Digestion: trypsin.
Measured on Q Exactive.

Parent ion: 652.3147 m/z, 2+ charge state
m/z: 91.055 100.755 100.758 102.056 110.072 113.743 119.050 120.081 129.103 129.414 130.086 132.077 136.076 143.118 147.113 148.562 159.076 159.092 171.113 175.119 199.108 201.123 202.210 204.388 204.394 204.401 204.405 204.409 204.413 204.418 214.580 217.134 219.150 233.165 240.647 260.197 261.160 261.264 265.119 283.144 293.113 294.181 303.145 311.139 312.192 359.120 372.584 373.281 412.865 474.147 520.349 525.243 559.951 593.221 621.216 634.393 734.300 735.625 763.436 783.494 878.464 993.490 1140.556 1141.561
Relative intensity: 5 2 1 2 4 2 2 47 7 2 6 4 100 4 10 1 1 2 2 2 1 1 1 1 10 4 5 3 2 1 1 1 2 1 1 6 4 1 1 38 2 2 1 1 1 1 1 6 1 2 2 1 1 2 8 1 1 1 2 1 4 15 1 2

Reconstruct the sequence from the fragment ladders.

The precursor m/z of 652.3147 at charge 2+ translates to a neutral mass of 1302.615 Da.

The y series is read from the C-terminus and starts from water plus a proton (19.018):
y1 147.113: +128.095 = K
y2 260.197: +113.084 = L/I
y3 373.281: +113.084 = L/I
y4 520.349: +147.068 = F
y5 634.393: +114.044 = N
y6 763.436: +129.043 = E
y7 878.464: +115.028 = D
y8 993.490: +115.026 = D
y9 1140.556: +147.066 = F
What remains between the final y ion and the whole peptide (MH+)? 163.07 = Y

matched_peptide = YFDDENFILK; calculated_mass = 1302.613 Da. Telling L from I takes more than these masses.

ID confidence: confident
Labelled peaks:
102.06,imm E
120.08,imm F
129.10,y1-H2O
130.09,y1-NH3
136.08,imm Y
147.11,y1
233.17,internal FI-CO
260.20,y2
261.16,internal FI
283.14,a2
311.14,b2
359.12,internal DEN
373.28,y3
474.15,internal DDEN
520.35,y4
634.39,y5
763.44,y6
878.46,y7
993.49,y8
1140.56,y9